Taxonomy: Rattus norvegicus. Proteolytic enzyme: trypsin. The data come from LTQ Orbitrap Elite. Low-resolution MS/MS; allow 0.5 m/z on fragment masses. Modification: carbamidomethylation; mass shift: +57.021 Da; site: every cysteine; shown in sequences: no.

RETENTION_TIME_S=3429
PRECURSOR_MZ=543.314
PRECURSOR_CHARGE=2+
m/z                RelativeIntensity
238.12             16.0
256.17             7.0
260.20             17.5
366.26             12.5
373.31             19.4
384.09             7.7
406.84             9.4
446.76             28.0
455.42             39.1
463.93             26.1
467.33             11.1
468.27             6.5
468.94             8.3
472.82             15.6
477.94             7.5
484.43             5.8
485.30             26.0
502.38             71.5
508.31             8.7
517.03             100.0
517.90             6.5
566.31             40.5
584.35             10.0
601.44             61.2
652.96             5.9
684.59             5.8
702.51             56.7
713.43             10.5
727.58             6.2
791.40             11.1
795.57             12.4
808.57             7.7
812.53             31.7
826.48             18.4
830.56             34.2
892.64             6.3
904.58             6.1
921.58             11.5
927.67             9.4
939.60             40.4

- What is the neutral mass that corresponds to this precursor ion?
  Using (m/z − 1.00728) × 2, the mass is 1084.613 Da.

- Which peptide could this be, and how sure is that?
  (fo)-INQTVEILK
Assignment confidence: 90%

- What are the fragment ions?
    260.20 y2
  373.31 y3
  502.38 y4
  601.44 y5
  702.51 y6
  830.56 y7
  472.82 y8++
  256.17 b2
  384.09 b3
  485.30 b4
  584.35 b5
  713.43 b6
  826.48 b7
  939.60 b8
  484.43 y4-H2O
  684.59 y6-H2O
  406.84 y7-H2O++
  463.93 y8-H2O++
  238.12 b2-H2O
  366.26 b3-H2O
  467.33 b4-H2O
  566.31 b5-H2O
  808.57 b7-H2O
  921.58 b8-H2O